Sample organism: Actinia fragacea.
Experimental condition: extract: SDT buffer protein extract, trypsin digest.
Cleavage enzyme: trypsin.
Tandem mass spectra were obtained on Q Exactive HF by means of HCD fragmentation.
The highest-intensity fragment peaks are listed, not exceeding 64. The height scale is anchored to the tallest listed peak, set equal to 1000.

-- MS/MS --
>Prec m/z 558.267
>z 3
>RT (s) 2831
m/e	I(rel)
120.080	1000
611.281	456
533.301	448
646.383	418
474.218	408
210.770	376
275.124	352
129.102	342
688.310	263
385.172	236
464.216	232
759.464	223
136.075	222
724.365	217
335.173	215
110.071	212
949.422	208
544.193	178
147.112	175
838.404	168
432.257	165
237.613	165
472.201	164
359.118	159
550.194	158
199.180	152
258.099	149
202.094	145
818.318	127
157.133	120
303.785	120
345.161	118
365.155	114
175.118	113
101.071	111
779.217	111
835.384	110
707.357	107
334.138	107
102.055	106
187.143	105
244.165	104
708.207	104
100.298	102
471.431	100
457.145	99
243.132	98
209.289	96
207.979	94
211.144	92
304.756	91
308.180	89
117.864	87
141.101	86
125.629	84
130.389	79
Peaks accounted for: [(147.112, "y1 +K"), (335.173, "y3 +GM"), (464.216, "y4 +E"), (611.281, "y5 +F"), (724.365, "y6 +I"), (838.404, "y7 +N"), (275.124, "b2 +HH"), (202.094, "b3++ +Q"), (474.218, "b4 +A"), (237.613, "b4++"), (688.310, "b6 +VD"), (835.384, "b7 +F"), (949.422, "b8 +N"), (129.102, "y1-H2O"), (385.172, "b3-H2O"), (334.138, "int(FEG)"), (101.071, "Q immonium"), (102.055, "E immonium"), (110.071, "H immonium"), (120.080, "F immonium")]
Top candidate: HHQAVDFNIFEGMK (confidence 99%)
PTMs: none
Calculated monoisotopic mass: 1671.7828 Da
Bonds covered: 10 of 13
Protein: dihydropyrimidinase (LOC116307765, A0A6P8JAU8)
Observed mass: 1671.779 Da